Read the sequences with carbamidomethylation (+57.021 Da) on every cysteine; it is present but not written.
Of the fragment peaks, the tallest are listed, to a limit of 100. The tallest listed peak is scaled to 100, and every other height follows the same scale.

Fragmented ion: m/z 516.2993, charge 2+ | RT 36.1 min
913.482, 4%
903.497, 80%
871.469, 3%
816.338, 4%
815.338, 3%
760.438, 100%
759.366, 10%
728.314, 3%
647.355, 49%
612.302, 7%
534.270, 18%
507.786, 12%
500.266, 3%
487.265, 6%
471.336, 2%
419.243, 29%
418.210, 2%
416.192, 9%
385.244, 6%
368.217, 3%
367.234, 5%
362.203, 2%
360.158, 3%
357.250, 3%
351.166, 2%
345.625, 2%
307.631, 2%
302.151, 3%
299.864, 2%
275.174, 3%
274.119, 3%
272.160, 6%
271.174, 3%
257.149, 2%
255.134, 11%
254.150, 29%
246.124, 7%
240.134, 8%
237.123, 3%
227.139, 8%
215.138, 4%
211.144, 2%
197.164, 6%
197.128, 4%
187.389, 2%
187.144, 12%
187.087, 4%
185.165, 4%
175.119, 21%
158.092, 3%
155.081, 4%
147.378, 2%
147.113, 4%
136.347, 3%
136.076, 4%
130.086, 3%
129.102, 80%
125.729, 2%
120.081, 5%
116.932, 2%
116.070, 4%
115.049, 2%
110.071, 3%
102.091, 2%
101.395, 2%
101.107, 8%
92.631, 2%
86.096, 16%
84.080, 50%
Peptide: KE[Methyl]IIDMLR
Certainty: 90%
Mods: methylation on E2
Calculated mass: 1030.5845 Da
Mass error: -0.4 ppm
Intensity explained: 63%
Taxon: Prevotella intermedia
Neutral mass: 1030.584 Da
Fragment matches: y1 175.119, y3 419.243, y4 534.270, y5 647.355, y6 760.438, y7 903.497, b2 272.160, b3 385.244, y1-NH3 158.092, y2-NH3 271.174, b2-H2O 254.150, b2-NH3 255.134, b3-H2O 367.234, b3-NH3 368.217, a1 101.107, a3 357.250, p-NH3++ 507.786, int(E[Methyl]I) 257.149, int(IDM) 360.158, imm. K-NH3 84.080, imm. L/I 86.096

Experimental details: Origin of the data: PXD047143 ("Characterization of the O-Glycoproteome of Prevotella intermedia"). Sample: Prevotella intermedia ATCC 25611 = DSM 20706. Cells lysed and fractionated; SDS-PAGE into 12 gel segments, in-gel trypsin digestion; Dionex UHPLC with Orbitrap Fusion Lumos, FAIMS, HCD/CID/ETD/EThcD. Digested with trypsin. The mass spectrometer used for acquisition was Orbitrap Fusion Lumos.